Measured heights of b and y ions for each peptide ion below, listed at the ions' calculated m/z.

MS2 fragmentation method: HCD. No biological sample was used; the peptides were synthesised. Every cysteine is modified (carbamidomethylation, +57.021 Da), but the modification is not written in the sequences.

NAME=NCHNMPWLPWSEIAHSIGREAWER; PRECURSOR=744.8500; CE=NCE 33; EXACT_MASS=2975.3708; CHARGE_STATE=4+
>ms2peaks
175.1190; 13 <y1> | 526.1827; 8 <b4> | 609.6359; 4 <y15^3> | 620.8127; 6 <y10^2> | 641.9869; 31 <y16^3>
656.3312; 10 <y11^2> | 657.2232; 23 <b5> | 712.8733; 12 <y12^2> | 777.3946; 12 <y13^2> | 820.9106; 53 <y14^2>
913.9503; 31 <y15^2> | 940.3552; 13 <b7> | 962.4766; 100 <y16^2> | 1053.4393; 11 <b8>
END

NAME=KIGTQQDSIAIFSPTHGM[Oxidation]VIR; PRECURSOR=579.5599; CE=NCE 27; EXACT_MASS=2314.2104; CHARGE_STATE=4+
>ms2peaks
175.1190; 18 <y1> | 242.1863; 4 <b2> | 288.2030; 4 <y2> | 387.2714; 6 <y3> | 387.5342; 4 <y10^3>
415.2211; 3 <y7^2> | 425.2289; 4 <y11^3> | 429.7194; 10 <b8^2> | 463.7475; 56 <y8^2> | 486.2614; 5 <b9^2>
507.2635; 54 <y9^2> | 528.3140; 4 <b5> | 580.7977; 100 <y10^2> | 591.3283; 8 <y5> | 637.3397; 53 <y11^2>
672.8583; 97 <y12^2> | 728.3872; 7 <y6> | 729.4003; 14 <y13^2> | 771.3995; 9 <b7> | 772.9163; 7 <y14^2>
830.4298; 6 <y15^2> | 858.4316; 29 <b8> | 926.4877; 10 <y8> | 971.5156; 16 <b9> | 1013.5197; 5 <y9>
1042.5527; 17 <b10>
END

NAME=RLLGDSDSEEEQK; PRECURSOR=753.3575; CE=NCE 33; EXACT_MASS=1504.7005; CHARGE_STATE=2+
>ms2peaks
147.1128; 40 <y1> | 270.1924; 7 <b2> | 275.1714; 42 <y2> | 379.1956; 1 <b7^2> | 383.2765; 11 <b3>
404.2140; 14 <y3> | 422.7116; 3 <b8^2> | 440.2980; 4 <b4> | 487.2329; 4 <b9^2> | 533.2566; 21 <y4>
551.7542; 9 <b10^2> | 555.3250; 72 <b5> | 616.2755; 3 <b11^2> | 642.3569; 8 <b6> | 662.2991; 3 <y5>
749.3312; 23 <y6> | 757.3839; 78 <b7> | 844.4159; 28 <b8> | 951.3901; 20 <y8> | 973.4585; 77 <b9>
1066.4171; 1 <y9> | 1102.5011; 75 <b10> | 1123.4386; 4 <y10> | 1231.5437; 100 <b11> | 1236.5226; 2 <y11>
1349.6067; 1 <y12> | 1359.6023; 32 <b12>
END

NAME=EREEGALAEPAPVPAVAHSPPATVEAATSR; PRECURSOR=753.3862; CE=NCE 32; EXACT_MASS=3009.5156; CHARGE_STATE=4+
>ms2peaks
175.1190; 2 <y1> | 262.1510; 1 <y2> | 286.1510; 1 <b2> | 336.6510; 3 <b6^2> | 363.1987; 2 <y3>
367.1956; 1 <y7^2> | 393.1931; 8 <b7^2> | 428.7116; 10 <b8^2> | 434.2358; 4 <y4> | 493.2329; 6 <b9^2>
501.7644; 2 <y10^2> | 505.2729; 10 <y5> | 541.7593; 4 <b10^2> | 544.2361; 4 <b4> | 550.2908; 25 <y11^2>
554.6251; 5 <y17^3> | 577.2778; 1 <b11^2> | 593.8068; 2 <y12^2> | 601.2576; 3 <b5> | 619.9988; 4 <y19^3>
625.8042; 2 <b12^2> | 634.3155; 11 <y6> | 643.6778; 2 <y20^3> | 662.3362; 6 <y13^2> | 672.2947; 32 <b6>
676.0287; 5 <y21^3> | 697.8548; 4 <y14^2> | 733.3839; 3 <y7> | 747.3890; 3 <y15^2> | 782.9075; 3 <y16^2>
785.3788; 51 <b7> | 831.4339; 100 <y17^2> | 834.4316; 3 <y8> | 856.4159; 49 <b8> | 880.9681; 5 <y18^2>
883.4487; 1 <b27^3> | 905.4687; 1 <y9> | 929.4945; 78 <y19^2> | 956.4816; 2 <b19^2> | 965.0131; 10 <y20^2>
985.4585; 87 <b9> | 1002.5214; 7 <y10> | 1005.0080; 3 <b20^2> | 1013.5394; 60 <y21^2> | 1078.0608; 1 <y22^2>
1099.5742; 51 <y11> | 1113.5793; 1 <y23^2> | 1153.5483; 16 <b11> | 1186.6062; 19 <y12> | 1323.6652; 13 <y13>
1324.6694; 6 <b27^2> | 1349.6696; 1 <b13> | 1394.7023; 9 <y14> | 1493.7706; 2 <y15> | 1661.8606; 5 <y17>
END

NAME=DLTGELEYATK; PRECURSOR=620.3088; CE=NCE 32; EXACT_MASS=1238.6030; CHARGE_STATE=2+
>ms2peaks
147.1128; 14 <y1> | 229.1183; 89 <b2> | 248.1605; 30 <y2> | 319.1976; 31 <y3> | 330.1660; 19 <b3>
362.6974; 1 <y6^2> | 387.1874; 3 <b4> | 427.2187; 1 <y7^2> | 455.7295; 1 <y8^2> | 482.2609; 53 <y4>
506.2533; 6 <y9^2> | 516.2300; 5 <b5> | 611.3035; 58 <y5> | 629.3141; 1 <b6> | 724.3876; 62 <y6>
758.3567; 1 <b7> | 853.4302; 29 <y7> | 910.4517; 100 <y8> | 921.4200; 1 <b8> | 1011.4993; 98 <y9>
END

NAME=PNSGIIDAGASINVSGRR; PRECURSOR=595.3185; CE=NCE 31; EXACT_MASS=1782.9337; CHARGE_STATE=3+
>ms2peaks
175.1190; 39 <y1> | 212.1030; 34 <b2> | 299.1350; 13 <b3> | 356.1565; 13 <b4> | 469.2405; 5 <b5>
508.7834; 13 <y10^2> | 544.3020; 77 <y11^2> | 601.8154; 38 <y12^2> | 658.3575; 93 <y13^2> | 688.3849; 55 <y6>
697.3515; 13 <b7> | 714.8995; 13 <y14^2> | 743.4102; 46 <y15^2> | 786.9263; 100 <y16^2> | 801.4689; 33 <y7>
843.9478; 98 <y17^2>
END

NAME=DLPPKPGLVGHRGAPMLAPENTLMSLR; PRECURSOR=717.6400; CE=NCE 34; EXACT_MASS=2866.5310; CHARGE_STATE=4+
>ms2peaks
175.1190; 52 <y1> | 229.1183; 33 <b2> | 288.2030; 7 <y2> | 326.1711; 12 <b3> | 375.2350; 15 <y3>
465.9334; 16 <b14^3> | 498.2843; 10 <b15^3> | 506.2755; 53 <y4> | 530.7764; 89 <y9^2> | 619.3596; 33 <y5>
698.3964; 59 <b14^2> | 720.4073; 22 <y6> | 812.4431; 73 <b16^2> | 834.4502; 100 <y7> | 868.9850; 42 <b17^2>
880.4806; 13 <y25^3> | 904.5036; 42 <b18^2> | 947.4929; 21 <y17^2> | 963.4928; 40 <y8> | 1060.5455; 68 <y9>
1074.5728; 18 <b21^2>
END

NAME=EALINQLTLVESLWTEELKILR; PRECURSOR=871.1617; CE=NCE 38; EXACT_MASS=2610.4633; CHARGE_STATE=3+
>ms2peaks
175.1190; 58 <y1> | 201.0870; 100 <b2> | 288.2030; 19 <y2> | 314.1711; 55 <b3> | 401.2871; 12 <y3>
501.3031; 8 <y8^2> | 529.3820; 17 <y4> | 642.4661; 31 <y5> | 771.5087; 25 <y6> | 900.5513; 38 <y7>
1001.5990; 79 <y8> | 1187.6783; 98 <y9> | 1300.7623; 30 <y10> | 1387.7944; 55 <y11> | 1516.8369; 66 <y12>
1615.9054; 34 <y13> | 1728.9895; 12 <y14> | 1830.0371; 15 <y15>
END

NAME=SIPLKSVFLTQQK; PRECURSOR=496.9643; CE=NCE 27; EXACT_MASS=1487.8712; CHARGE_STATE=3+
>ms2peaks
147.1128; 2 <y1> | 201.1234; 15 <b2> | 275.1714; 1 <y2> | 309.1845; 1 <y5^2> | 504.2776; 12 <y4>
539.8164; 12 <y9^2> | 596.3585; 4 <y10^2> | 617.3617; 9 <y5> | 644.8848; 100 <y11^2> | 764.4301; 8 <y6>
863.4985; 4 <y7> | 950.5306; 16 <y8> | 1078.6255; 7 <y9>
END

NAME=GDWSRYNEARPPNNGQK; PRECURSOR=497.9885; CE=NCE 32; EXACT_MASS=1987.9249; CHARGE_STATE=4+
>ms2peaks
147.1128; 30 <y1> | 173.0557; 18 <b2> | 275.1714; 2 <y2> | 332.1928; 6 <y3> | 446.2358; 5 <y4>
455.7463; 4 <y8^2> | 491.2649; 31 <y9^2> | 515.2623; 13 <y13^3> | 544.2730; 98 <y14^3> | 555.7861; 10 <y10^2>
560.2787; 3 <y5> | 606.2994; 100 <y15^3> | 612.8076; 7 <y11^2> | 644.6417; 2 <y16^3> | 657.3315; 2 <y6>
694.3393; 5 <y12^2> | 754.3842; 8 <y7> | 772.3555; 8 <b13^2> | 910.4854; 3 <y8>
END

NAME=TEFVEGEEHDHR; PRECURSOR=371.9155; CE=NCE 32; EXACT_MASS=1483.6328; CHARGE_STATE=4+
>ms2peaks
175.1190; 54 <y1> | 231.0975; 92 <b2> | 282.6355; 21 <y4^2> | 312.1779; 100 <y2> | 347.1568; 5 <y5^2>
378.1660; 31 <b3> | 411.6781; 2 <y6^2> | 427.2048; 16 <y3> | 440.1888; 12 <y7^2> | 477.2344; 3 <b4>
504.7101; 2 <y8^2> | 693.3063; 9 <y5>
END

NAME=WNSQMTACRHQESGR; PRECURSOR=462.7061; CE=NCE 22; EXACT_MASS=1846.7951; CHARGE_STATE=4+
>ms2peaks
175.1190; 1 <y1> | 232.1404; 1 <y2> | 288.6404; 3 <y5^2> | 301.1295; 6 <b2> | 319.1725; 3 <y3>
343.8263; 1 <y8^3> | 367.5053; 3 <y9^3> | 388.1616; 2 <b3> | 401.1879; 4 <y10^3> | 435.2205; 2 <y7^2>
444.8680; 9 <y11^3> | 448.2150; 6 <y4> | 487.5542; 10 <y12^3> | 510.5506; 5 <b12^3> | 515.2358; 13 <y8^2>
516.5649; 86 <y13^3> | 550.7543; 29 <y9^2> | 554.5792; 100 <y14^3> | 568.2422; 9 <b9^2> | 576.2736; 3 <y5>
601.2782; 33 <y10^2> | 636.7717; 8 <b10^2> | 666.7984; 20 <y11^2> | 730.8277; 4 <y12^2> | 774.3438; 1 <y13^2>
END

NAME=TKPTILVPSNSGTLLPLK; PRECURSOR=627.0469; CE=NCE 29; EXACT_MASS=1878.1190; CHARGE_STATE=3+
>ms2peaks
147.1128; 9 <y1> | 230.1499; 14 <b2> | 260.1969; 4 <y2> | 327.7129; 6 <b6^2> | 357.2496; 40 <y3>
377.2471; 4 <b7^2> | 470.3337; 9 <y4> | 541.3344; 16 <b5> | 563.8270; 100 <y11^2> | 569.8270; 2 <b11^2>
583.4178; 6 <y5> | 613.3611; 6 <y12^2> | 654.4185; 39 <b6> | 684.4655; 5 <y6> | 741.4869; 24 <y7>
753.4869; 51 <b7> | 828.5189; 16 <y8> | 937.5717; 3 <b9> | 942.5618; 19 <y9> | 1029.5939; 17 <y10>
1051.6146; 2 <b10> | 1126.6466; 46 <y11>
END

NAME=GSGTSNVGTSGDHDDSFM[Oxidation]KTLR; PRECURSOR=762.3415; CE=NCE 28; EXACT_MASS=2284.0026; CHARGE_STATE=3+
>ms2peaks
145.0608; 2 <b2> | 175.1190; 3 <y1> | 202.0822; 2 <b3> | 303.1299; 6 <b4> | 449.7444; 3 <y7^2>
517.3456; 2 <y4> | 603.2733; 6 <b7> | 633.3008; 6 <y10^2> | 719.3250; 6 <y12^2> | 762.8410; 39 <y13^2>
813.3649; 10 <y14^2> | 841.8755; 100 <y15^2> | 891.4098; 26 <y16^2> | 898.4815; 2 <y7> | 948.4313; 19 <y17^2>
991.9473; 32 <y18^2> | 1042.4711; 5 <y19^2> | 1070.9818; 4 <y20^2> | 1128.5354; 3 <y9>
END